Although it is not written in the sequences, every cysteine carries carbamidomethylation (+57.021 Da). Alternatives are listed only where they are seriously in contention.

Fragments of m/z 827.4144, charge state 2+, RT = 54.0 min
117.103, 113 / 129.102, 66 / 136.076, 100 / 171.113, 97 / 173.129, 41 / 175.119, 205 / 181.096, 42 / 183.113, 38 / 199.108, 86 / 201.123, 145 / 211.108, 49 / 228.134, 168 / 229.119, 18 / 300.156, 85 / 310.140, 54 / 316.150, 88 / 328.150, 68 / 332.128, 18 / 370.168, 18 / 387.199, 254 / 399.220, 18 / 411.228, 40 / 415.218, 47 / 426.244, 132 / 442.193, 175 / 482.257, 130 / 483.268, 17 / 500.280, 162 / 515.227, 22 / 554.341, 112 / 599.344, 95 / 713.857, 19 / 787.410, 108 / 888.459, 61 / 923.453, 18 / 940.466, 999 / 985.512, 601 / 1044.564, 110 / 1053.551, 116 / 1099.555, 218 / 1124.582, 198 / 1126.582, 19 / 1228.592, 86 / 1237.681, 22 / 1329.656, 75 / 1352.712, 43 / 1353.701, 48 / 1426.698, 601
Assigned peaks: 175.12 = y1 +R; 387.20 = y3 +PD; 500.28 = y4 +L; 599.34 = y5 +V; 787.41 = y7 +GM; 888.46 = y8 +T; 985.51 = y9 +P; 1099.56 = y10 +N; 1228.59 = y11 +E; 1329.66 = y12 +T; 1426.70 = y13 +P; 713.86 = y13^2; 228.13 = b2 +VQ; 370.17 = y3-17; 211.11 = b2-17; 171.11 = internal PT-28; 181.10 = internal PT-18; 199.11 = internal PT; 310.14 = internal PTE-18; 328.15 = internal PTE; 442.19 = internal PTEN
Peptide call: VQPTENPTGMVLPDR
Certainty: 0.99
Theoretical neutral mass: 1652.8192 Da; Intensity explained: 54%; Bond coverage: 11 of 14; Neutral mass: 1652.814 Da; Residues whose order the peaks leave open: V1-Q2, G9-M10, P13-D14
Likely co-fragmented peptide: VTVDLAIPCEKPGPR [z=2] - 201.12 = b2; 415.22 = b4; 426.24 = y4; 554.34 = y5; 940.47 = y8; 1053.55 = y9; 1124.58 = y10

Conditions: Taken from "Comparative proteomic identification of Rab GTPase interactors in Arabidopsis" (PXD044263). The analysed material came from Arabidopsis thaliana. Conditions of this sample: strain: Col-0; material: roots; treatment: naphthyl acetic acid; dose: 5 µM; time: 3 days after treatment (17 days growth); medium: 0.3x Murashige and Skoog, 1% sucrose, liquid; extract: anti-GFP co-immunoprecipitation of crosslinked microsomes. Protein digestion was performed with trypsin. Acquired on Q Exactive.